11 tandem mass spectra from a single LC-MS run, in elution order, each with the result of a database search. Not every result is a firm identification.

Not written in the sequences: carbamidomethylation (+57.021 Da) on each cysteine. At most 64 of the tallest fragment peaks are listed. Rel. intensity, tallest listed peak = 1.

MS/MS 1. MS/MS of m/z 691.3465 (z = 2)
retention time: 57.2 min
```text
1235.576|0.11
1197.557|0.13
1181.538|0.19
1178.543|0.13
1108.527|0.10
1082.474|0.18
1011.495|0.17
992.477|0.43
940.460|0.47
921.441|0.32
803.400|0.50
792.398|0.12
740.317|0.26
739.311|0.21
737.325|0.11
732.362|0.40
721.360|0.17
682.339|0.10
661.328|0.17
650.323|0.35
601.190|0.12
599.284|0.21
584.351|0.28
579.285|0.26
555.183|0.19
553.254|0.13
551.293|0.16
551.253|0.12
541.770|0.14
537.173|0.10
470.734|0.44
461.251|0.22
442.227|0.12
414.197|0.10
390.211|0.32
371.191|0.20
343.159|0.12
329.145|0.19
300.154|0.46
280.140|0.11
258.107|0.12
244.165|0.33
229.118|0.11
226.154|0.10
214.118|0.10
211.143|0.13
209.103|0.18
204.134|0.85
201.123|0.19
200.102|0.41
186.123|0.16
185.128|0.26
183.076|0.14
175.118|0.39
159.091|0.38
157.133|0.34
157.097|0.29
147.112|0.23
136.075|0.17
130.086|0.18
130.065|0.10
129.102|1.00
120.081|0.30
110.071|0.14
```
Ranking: no reliable match

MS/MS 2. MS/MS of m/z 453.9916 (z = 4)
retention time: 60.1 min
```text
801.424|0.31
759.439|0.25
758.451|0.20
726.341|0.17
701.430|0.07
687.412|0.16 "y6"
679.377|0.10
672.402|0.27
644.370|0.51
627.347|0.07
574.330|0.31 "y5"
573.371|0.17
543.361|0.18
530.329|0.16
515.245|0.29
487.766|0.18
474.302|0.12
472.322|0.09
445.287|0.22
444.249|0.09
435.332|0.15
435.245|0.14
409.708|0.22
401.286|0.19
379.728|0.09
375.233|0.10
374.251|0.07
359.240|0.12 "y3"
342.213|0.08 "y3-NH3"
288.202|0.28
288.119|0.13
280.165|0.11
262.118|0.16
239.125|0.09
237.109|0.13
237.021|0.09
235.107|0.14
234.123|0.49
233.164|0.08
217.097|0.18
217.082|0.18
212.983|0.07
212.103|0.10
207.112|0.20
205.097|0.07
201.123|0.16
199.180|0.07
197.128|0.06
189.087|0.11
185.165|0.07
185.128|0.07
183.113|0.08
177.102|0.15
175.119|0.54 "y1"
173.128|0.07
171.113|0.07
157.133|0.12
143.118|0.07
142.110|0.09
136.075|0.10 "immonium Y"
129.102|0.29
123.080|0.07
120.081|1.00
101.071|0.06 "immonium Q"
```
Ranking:
  KMYRAGM[+15.9949]ASILSQLAR picked at isotope +1 (0.35)
  KM[+15.9949]YRAGMASILSQLAR picked at isotope +1 (0.25)
  KLDAYGFNSSSLELIR (0.15)
  something unlisted (0.25)

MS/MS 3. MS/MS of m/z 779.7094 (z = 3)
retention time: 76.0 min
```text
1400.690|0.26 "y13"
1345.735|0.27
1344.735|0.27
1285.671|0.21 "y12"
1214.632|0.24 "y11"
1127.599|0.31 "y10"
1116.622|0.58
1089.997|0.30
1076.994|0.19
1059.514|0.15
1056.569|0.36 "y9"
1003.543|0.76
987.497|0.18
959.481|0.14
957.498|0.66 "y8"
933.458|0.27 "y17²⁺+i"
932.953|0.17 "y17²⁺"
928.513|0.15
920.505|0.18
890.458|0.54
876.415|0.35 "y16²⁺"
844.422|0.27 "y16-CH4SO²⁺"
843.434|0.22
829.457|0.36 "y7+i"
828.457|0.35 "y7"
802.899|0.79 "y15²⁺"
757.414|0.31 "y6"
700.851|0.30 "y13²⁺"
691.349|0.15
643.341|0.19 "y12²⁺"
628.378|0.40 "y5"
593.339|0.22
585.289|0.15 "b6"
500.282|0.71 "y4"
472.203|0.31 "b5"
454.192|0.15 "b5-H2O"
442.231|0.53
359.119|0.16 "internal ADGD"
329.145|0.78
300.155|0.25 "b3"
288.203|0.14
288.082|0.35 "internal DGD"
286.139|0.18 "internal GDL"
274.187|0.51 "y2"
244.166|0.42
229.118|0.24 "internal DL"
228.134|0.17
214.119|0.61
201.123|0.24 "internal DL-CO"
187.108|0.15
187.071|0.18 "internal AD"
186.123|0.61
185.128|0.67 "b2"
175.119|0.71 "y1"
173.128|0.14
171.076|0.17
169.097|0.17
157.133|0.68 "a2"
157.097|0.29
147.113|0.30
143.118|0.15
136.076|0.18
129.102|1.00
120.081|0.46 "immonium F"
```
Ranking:
  IADGDLM[+15.9949]GFDASAVEAEKPEVR picked at isotope +1 (0.99)
Cleavages seen: 17 of 21; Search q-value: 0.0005

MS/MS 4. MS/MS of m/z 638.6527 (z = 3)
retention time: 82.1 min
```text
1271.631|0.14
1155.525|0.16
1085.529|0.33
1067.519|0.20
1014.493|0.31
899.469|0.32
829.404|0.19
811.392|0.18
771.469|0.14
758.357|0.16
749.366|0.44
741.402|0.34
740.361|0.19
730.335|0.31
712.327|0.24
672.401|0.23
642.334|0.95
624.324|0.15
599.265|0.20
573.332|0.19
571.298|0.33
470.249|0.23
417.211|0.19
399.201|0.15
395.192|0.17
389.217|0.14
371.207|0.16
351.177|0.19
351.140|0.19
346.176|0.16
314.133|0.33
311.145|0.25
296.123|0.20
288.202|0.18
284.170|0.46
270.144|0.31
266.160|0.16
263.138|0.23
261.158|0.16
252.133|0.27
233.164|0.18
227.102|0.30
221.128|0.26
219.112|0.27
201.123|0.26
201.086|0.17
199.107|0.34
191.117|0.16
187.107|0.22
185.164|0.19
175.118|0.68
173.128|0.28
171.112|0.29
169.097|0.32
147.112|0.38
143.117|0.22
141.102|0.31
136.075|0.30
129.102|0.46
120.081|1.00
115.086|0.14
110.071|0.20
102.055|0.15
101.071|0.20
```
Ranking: none found

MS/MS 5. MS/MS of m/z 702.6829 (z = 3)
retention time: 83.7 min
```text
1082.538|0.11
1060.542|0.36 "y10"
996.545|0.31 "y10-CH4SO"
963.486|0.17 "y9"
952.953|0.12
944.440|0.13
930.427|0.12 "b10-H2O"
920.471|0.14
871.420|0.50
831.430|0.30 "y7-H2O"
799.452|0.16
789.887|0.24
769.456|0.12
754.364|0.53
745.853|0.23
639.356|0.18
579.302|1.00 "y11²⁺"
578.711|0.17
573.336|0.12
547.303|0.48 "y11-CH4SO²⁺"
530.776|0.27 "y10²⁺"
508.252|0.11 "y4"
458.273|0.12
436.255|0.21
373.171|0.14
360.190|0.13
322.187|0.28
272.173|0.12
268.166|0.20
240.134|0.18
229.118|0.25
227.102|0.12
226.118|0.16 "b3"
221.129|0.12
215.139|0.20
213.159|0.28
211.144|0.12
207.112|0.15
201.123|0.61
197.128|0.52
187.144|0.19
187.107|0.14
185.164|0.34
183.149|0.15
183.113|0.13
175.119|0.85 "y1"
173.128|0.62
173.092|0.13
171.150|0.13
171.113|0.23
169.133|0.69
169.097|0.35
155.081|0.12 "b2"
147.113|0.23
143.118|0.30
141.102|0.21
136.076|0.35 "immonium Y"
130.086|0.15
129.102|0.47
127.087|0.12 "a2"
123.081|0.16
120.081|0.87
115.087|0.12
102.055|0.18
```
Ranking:
  GPASSVYGQTPPGGLLDM[+15.9949]VSR picked at isotope +1 (0.90)
Cleavages seen: 7 of 20; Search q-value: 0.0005

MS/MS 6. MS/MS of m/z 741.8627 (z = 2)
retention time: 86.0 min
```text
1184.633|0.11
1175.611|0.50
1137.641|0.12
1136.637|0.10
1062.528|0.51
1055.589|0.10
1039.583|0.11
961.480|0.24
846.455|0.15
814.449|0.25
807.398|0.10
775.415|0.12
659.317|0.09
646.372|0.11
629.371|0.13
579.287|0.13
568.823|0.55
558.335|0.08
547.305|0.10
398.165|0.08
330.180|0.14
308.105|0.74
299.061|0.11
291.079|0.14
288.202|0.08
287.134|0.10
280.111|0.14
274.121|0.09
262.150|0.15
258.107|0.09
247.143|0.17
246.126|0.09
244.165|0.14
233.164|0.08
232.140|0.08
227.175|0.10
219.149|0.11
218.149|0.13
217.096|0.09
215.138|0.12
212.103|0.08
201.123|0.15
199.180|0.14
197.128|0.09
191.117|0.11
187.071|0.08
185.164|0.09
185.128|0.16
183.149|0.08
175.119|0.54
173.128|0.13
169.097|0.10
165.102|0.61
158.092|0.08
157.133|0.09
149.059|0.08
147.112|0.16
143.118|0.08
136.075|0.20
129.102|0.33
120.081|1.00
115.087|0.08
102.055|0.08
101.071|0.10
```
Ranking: no confident match

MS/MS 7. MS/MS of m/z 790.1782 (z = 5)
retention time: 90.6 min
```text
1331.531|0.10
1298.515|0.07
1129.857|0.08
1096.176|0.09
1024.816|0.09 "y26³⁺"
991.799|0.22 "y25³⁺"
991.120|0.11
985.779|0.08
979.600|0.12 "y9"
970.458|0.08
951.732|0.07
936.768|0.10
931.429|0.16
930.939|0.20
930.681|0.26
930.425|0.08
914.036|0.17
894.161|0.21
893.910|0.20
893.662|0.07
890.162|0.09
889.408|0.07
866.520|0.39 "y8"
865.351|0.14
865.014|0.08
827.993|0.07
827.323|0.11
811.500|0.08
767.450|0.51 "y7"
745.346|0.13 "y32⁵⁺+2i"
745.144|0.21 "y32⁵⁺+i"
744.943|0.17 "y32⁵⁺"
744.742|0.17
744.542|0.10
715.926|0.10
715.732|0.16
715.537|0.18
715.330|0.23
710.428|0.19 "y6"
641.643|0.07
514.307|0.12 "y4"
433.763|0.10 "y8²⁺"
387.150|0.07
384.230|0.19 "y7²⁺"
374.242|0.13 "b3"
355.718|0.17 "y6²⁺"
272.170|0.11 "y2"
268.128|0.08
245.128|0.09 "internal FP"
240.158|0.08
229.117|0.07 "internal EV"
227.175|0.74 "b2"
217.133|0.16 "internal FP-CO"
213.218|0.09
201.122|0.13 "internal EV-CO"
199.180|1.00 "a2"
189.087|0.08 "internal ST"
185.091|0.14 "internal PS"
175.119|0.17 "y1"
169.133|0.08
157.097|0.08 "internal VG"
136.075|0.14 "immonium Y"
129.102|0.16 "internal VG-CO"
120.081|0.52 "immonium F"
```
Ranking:
  IIFPSTSEVYGM[+31.9898]CSDKYFDEDHSNLIVGPVNKPR (0.30)
  something unlisted (0.70)

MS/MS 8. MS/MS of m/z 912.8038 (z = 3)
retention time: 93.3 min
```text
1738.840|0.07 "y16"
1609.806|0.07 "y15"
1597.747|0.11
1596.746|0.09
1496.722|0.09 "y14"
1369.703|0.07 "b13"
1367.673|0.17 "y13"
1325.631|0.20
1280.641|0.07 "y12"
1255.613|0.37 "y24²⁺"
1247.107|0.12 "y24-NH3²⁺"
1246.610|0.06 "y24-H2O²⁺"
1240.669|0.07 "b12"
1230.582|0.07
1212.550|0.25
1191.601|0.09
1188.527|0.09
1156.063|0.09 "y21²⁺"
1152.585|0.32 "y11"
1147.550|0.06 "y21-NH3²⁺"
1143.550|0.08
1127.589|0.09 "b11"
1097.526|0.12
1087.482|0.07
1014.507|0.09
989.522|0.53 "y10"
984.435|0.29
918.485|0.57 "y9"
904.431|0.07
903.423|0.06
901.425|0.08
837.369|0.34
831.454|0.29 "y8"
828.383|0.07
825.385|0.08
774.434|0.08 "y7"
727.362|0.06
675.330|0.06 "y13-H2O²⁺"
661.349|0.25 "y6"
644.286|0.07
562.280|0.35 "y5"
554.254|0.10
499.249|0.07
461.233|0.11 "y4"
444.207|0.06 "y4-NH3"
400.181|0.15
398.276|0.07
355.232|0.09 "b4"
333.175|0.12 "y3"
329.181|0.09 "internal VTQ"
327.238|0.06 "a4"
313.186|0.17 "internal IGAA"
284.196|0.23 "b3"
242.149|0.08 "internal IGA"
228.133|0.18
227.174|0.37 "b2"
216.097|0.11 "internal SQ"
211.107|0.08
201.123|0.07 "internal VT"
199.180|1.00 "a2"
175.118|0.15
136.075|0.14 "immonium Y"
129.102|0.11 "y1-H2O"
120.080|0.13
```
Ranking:
  IIGAATDEVKEIESQYASGLVTQGEK (0.99)
Error: +1.1 ppm; Cleavages seen: 18 of 25; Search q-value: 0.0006

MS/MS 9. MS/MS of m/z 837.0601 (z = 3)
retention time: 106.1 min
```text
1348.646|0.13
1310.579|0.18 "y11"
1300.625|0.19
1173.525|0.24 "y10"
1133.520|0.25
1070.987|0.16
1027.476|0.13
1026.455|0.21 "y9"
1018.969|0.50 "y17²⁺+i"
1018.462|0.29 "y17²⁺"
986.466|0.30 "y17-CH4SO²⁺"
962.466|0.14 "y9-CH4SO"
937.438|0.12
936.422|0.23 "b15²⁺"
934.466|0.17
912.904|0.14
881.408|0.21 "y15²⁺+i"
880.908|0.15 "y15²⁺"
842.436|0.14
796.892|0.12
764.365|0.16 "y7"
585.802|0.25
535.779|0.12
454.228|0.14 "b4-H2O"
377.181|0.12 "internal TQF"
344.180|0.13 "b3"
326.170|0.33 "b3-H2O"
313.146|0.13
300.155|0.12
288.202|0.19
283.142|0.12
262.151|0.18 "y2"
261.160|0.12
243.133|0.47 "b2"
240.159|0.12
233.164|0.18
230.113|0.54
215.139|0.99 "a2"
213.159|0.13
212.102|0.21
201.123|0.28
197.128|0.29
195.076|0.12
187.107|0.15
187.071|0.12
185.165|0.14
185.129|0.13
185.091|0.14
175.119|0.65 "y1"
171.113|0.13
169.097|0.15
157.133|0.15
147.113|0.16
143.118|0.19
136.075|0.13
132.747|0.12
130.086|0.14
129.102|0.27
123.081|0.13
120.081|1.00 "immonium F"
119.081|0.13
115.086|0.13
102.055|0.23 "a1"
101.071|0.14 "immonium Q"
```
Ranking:
  EITQFQTTFTHFFDQVM[+15.9949]GASR picked at isotope +2 (0.95)
Cleavages seen: 11 of 20; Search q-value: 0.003

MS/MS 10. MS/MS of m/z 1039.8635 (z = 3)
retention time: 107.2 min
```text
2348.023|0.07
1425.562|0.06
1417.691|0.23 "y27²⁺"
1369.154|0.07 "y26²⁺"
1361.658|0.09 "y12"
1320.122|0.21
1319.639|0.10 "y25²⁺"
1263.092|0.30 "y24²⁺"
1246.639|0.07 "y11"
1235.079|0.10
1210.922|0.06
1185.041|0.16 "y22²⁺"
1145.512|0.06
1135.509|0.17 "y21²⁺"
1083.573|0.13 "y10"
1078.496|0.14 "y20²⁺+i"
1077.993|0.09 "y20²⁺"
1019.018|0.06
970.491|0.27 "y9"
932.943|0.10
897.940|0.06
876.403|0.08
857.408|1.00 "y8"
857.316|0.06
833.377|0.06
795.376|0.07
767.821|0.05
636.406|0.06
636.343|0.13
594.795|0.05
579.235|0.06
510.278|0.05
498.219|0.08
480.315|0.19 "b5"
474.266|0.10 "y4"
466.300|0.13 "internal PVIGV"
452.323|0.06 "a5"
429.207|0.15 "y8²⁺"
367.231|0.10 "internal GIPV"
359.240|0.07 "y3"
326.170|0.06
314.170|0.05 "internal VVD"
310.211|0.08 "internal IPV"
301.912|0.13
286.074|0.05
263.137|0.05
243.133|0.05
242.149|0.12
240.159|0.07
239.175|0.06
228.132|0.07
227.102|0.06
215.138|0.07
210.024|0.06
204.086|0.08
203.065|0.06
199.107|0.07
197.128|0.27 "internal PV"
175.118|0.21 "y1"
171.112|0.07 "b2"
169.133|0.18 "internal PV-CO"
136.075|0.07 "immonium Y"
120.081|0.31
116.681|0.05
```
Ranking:
  LGIPVIGVVDTNSSPEGVDYIIPGNDDAIR with a sodium ion in place of a proton (+21.982 Da); the site is not settled (0.90)

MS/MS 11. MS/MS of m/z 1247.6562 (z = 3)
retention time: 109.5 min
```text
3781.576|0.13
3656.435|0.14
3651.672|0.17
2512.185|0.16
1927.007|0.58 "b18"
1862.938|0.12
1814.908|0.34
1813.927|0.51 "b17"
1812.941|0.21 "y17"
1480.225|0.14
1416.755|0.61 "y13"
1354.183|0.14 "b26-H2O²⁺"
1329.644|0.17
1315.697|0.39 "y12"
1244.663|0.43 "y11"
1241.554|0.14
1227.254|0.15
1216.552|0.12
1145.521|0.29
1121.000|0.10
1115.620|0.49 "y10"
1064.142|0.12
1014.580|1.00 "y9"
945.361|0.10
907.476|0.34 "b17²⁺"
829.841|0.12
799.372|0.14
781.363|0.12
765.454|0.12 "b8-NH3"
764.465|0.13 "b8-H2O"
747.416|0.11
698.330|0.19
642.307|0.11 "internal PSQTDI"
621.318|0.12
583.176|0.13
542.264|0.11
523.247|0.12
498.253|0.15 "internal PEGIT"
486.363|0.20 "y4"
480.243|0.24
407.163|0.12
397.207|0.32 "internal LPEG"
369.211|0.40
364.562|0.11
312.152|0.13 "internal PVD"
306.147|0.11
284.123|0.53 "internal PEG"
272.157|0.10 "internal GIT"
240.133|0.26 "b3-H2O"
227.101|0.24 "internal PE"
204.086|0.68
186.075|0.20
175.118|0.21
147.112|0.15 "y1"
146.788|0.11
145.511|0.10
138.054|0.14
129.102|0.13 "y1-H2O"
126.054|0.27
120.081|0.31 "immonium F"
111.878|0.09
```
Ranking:
  GTVLNLALGFSHPVDYELPEGITAETPSQTDILIK picked at isotope +2 (0.90)
Cleavages seen: 9 of 34; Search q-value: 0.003

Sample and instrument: Digestion was done with trypsin. Data were collected on Q Exactive HF.